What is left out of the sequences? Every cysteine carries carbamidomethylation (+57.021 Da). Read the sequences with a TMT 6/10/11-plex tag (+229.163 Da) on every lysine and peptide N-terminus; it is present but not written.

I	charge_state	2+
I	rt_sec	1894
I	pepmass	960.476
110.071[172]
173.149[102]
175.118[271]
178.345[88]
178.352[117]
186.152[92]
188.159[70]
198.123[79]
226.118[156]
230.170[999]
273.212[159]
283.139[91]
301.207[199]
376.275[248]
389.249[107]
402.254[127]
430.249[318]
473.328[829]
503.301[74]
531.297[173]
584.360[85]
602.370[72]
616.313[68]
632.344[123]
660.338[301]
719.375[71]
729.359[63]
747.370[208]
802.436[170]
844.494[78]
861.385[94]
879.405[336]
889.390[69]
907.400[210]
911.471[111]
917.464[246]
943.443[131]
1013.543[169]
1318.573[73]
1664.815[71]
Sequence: AETESCPGQEEPK - 0.99
Modified residues: only the fixed ones | Calculated mass: 1918.9348 Da | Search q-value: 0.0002 | Protein: Histone-lysine N-methyltransferase 2C (KMT2C, Q8NEZ4) | Species: Homo sapiens | Precursor neutral mass: 1918.937 Da | Residues whose order the peaks leave open: P7-E10
Marked peaks: 230.170 (intact tag); 273.212 (a(1)); 283.139 (internal PGQ); 301.207 (b(1)); 376.275 (y(1)); 402.254 (a(2)); 430.249 (b(2)); 473.328 (y(2)); 503.301 (a(3)); 531.297 (b(3)); 584.360 (y(3)-H2O); 602.370 (y(3)); 632.344 (a(4)); 660.338 (b(4)); 719.375 (a(5)); 729.359 (b(5)-H2O); 747.370 (b(5)); 879.405 (a(6)); 889.390 (b(6)-H2O); 907.400 (b(6)); 1013.543 (y(7)); 1318.573 (b(10))

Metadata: Organisms in this study: Homo sapiens and Mus musculus. The protease here was trypsin. Spectra were recorded on LTQ Orbitrap using HCD fragmentation.